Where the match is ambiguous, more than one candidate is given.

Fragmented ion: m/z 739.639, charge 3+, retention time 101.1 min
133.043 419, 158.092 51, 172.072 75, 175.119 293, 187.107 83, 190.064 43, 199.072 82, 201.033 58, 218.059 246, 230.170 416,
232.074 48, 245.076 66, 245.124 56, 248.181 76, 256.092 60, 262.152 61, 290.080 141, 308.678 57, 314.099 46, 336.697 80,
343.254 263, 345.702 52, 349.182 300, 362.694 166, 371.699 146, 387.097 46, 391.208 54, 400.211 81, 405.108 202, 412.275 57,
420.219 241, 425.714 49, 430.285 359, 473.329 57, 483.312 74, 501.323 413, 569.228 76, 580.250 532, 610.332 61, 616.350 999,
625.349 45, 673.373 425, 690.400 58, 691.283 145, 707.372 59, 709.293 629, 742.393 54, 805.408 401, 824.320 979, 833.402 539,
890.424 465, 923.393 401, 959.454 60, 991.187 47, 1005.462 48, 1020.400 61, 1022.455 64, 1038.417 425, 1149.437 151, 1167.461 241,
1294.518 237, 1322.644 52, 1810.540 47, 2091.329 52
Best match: [TMT6plex]-LSADGC[Carbamidomethyl]GC[Carbamidomethyl]EDVDEC[Carbamidomethyl]ASSR
Reliability: 0.99
Close rivals: none found
PTMs: a TMT 6/10/11-plex tag on the N-terminus, carbamidomethylation on C6, carbamidomethylation on C8 and carbamidomethylation on C14
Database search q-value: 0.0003
Source protein: Multiple epidermal growth factor-like domains protein 6 (MEGF6, O75095)
Observed mass: 2215.895 Da
Fragment matches: {"133.043": "C(cam) immonium", "158.092": "y(1)-NH3", "175.119": "y(1)", "190.064": "internal GC[Carbamidomethyl]-CO", "218.059": "internal GC[Carbamidomethyl]", "230.170": "tag ion", "232.074": "internal C[Carbamidomethyl]A", "245.076": "internal ED", "245.124": "y(2)-NH3", "262.152": "y(2)", "290.080": "internal C[Carbamidomethyl]E", "343.254": "b(1)", "349.182": "y(3)", "387.097": "internal C[Carbamidomethyl]ED-H2O", "405.108": "internal C[Carbamidomethyl]ED", "412.275": "b(2)-H2O", "420.219": "y(4)", "430.285": "b(2)", "473.329": "a(3)", "483.312": "b(3)-H2O", "501.323": "b(3)", "580.250": "y(5)", "616.350": "b(4)", "673.373": "b(5)", "691.283": "y(6)-H2O", "709.293": "y(6)", "805.408": "a(6)", "824.320": "y(7)", "833.402": "b(6)", "890.424": "b(7)", "923.393": "y(8)", "1020.400": "y(9)-H2O", "1038.417": "y(9)", "1149.437": "y(10)-H2O", "1167.461": "y(10)", "1294.518": "b(10)"}

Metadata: Organism(s): Homo sapiens. The proteins were cleaved with trypsin. The instrument in this experiment was Q Exactive; ions were fragmented by HCD.